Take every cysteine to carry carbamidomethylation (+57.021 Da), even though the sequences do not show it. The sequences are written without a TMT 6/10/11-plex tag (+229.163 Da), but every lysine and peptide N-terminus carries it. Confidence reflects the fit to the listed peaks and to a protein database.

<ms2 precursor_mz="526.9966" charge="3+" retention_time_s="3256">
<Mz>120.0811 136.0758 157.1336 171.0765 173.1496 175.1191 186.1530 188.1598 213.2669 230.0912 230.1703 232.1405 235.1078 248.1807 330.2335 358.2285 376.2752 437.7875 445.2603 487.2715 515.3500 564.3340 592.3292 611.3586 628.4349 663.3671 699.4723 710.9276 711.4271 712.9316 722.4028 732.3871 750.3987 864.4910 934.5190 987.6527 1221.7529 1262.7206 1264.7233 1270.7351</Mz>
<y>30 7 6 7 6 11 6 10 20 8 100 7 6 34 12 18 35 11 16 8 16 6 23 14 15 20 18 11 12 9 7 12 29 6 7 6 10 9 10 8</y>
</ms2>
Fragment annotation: {"imm(F)": 120.0811, "tag ion": 230.1703, "int(SF)": 235.1078, "a1": 330.2335, "b1": 358.2285, "y1": 376.2752, "b2": 445.2603, "y2-17": 515.3500, "a3": 564.3340, "b3": 592.3292, "y3-17": 628.4349, "b4": 663.3671, "y4-17": 699.4723, "a5": 722.4028, "b5-18": 732.3871, "b5": 750.3987, "b7": 934.5190, "y7": 987.6527, "y9": 1221.7529}
Putative peptide: QSFASLALRK (very high)
Mods: only the fixed ones
Calculated monoisotopic mass: 1577.9659 Da
Precursor error: +1.3 ppm
Explained intensity: 64%
Protein match: Ankyrin-3 (Ank3, G5E8K5)
Location: 1450-1459
Species: Mus musculus
Order not fixed by the main ion series: L6-A7, L8-R9

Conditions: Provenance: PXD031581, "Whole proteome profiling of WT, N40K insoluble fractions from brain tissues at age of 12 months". Species sampled: Mus musculus. Insoluble proteome of hippocampus from 12-month-old wild-type and N40K transgenic mice (splicing-related Alzheimer's disease model) was profiled to find protein changes in insoluble fractions. Samples were TMT-multiplexed and fractionated by basic pH reverse-phase chromatography before LC-MS/MS. Sample details: run type: fraction series; material: hippocampus; time: 12 months of age; extract: RIPA-insoluble fraction (8 M urea, 2% SDS); tmt mix: wild type and N40K transgenic; fraction: 34. Proteolysis: trypsin. Fragment spectra were generated by HCD and measured on Q Exactive HF.